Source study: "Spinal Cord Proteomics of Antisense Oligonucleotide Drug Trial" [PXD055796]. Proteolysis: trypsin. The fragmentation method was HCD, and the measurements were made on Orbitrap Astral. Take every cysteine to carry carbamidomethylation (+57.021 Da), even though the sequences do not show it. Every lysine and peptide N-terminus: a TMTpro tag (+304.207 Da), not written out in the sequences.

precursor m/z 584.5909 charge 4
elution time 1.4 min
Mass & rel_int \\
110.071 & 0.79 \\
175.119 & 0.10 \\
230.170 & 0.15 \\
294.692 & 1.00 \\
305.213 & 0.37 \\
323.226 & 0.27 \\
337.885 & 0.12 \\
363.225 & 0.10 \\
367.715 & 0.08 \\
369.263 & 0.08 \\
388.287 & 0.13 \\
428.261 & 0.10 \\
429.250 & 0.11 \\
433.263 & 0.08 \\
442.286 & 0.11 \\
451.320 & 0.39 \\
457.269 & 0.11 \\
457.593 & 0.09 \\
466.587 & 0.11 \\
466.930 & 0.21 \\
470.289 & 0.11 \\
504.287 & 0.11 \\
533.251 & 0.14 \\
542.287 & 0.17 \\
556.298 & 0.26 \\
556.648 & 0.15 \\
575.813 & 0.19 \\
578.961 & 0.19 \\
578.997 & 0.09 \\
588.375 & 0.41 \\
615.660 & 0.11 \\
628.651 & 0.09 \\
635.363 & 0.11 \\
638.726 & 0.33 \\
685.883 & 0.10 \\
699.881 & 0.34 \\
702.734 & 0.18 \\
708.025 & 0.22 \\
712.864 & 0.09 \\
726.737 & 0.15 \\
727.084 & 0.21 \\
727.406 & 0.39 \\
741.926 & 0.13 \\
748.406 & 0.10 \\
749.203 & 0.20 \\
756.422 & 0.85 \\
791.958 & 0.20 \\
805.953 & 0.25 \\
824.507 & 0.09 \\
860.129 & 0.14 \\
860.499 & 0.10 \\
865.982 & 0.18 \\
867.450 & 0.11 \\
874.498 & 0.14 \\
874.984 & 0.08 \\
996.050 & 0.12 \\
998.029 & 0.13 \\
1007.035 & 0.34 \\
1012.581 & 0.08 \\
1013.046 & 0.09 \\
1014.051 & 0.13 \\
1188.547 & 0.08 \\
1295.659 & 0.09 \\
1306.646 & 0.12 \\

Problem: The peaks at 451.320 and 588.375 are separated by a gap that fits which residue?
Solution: Here the gap is 137.055, a match for histidine (H) with its residue mass of 137.059.

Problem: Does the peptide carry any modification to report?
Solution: None to report.

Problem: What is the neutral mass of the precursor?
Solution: Multiplying (m/z − 1.00728) by 4 gives a neutral mass of 2334.334 Da.

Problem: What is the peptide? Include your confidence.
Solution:
1) KHHEEEIVHHK	0.99

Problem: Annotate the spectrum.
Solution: imm. H at 110.07, y2++ at 294.69, cleaved tag at 305.21, b3+++ at 337.89, y3++ at 363.23, b1++ at 369.26, y1 at 451.32, b6+++ at 466.93, y2 at 588.38, b5++ at 635.36, b6++ at 699.88, b7++ at 756.42, b8++ at 805.95, y4 at 824.51, b9-NH3++ at 865.98, b9++ at 874.50

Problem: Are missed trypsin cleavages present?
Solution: Missed cleavage count: 1; located after K1.